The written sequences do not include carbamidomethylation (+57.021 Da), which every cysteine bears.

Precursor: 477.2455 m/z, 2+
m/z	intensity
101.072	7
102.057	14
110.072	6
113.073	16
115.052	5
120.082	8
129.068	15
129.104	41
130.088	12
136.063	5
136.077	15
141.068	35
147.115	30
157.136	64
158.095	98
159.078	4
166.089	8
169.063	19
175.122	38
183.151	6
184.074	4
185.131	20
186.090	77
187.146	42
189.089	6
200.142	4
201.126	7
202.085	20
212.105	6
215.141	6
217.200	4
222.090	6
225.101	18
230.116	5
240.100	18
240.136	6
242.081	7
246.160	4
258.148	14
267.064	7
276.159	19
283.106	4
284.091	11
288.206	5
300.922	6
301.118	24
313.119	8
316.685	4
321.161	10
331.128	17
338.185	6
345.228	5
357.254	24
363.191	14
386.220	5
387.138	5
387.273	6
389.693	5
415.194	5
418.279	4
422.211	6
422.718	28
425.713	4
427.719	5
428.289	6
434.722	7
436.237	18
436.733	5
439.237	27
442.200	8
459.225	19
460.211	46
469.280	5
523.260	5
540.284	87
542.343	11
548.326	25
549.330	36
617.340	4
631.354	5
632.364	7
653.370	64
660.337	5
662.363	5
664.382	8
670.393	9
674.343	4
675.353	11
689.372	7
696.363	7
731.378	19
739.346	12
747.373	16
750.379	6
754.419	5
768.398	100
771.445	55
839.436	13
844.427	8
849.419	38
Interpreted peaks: y1 +R at 175.122; y2 +Y at 338.185; y3 +T at 439.237; y4 +T at 540.284; y5 +I at 653.370; y6 +D at 768.398; y7 +A at 839.436; b2 +NA at 186.090; b3 +D at 301.118; y2-17 at 321.161; y3-17 at 422.211; y4-17 at 523.260; b2-17 at 169.063; b3-18 at 283.106; b3-17 at 284.091; a2 at 158.095; imm(Y) at 136.077
ID: NADITTYR [0.99]
Modifications: none | Precursor mass error: +15.8 ppm | Explained intensity: 36% | Bonds covered: 7 of 7 | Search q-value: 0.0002 | Source protein: Mini-ribonuclease 3 (mrnC, A0AAW9JSM2) | Position in protein: 91-98 | Organism: Carnobacterium maltaromaticum | Measured neutral mass: 952.476 Da

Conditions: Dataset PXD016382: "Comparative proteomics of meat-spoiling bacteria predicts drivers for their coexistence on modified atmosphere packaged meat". Sample details: material: bacterial cells; medium: meat simulation medium; time: exponential growth phase. The proteins were cleaved with trypsin. Spectra from Q Exactive HF-X, fragmentation method HCD.